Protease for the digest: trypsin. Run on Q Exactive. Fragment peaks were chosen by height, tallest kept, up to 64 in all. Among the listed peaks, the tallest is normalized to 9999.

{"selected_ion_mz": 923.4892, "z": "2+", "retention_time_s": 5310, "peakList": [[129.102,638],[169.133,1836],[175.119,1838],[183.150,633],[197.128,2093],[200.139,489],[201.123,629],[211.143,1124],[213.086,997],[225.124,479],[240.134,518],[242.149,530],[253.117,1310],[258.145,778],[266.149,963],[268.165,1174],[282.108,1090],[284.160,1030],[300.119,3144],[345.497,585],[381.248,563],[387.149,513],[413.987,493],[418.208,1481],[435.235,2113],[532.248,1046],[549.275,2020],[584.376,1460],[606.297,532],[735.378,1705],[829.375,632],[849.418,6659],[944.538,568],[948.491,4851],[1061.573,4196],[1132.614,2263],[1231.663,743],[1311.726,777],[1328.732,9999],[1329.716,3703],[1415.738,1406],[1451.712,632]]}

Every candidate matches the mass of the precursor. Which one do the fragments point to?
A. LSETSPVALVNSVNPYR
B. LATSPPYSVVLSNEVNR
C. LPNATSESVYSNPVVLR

A fits best.

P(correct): 0.98
Peaks accounted for: PV-CO internal at 169.133, y1+ at 175.119, PV internal at 197.128, b2+ at 201.123, SPV-H2O internal at 266.149, PVA internal at 268.165, SPV internal at 284.160, PVAL internal at 381.248, y3-NH3+ at 418.208, y3+ at 435.235, y4-NH3+ at 532.248, y4+ at 549.275, y6+ at 735.378, y7+ at 849.418, y8+ at 948.491, y9+ at 1061.573, y10+ at 1132.614, y11+ at 1231.663, y12+ at 1328.732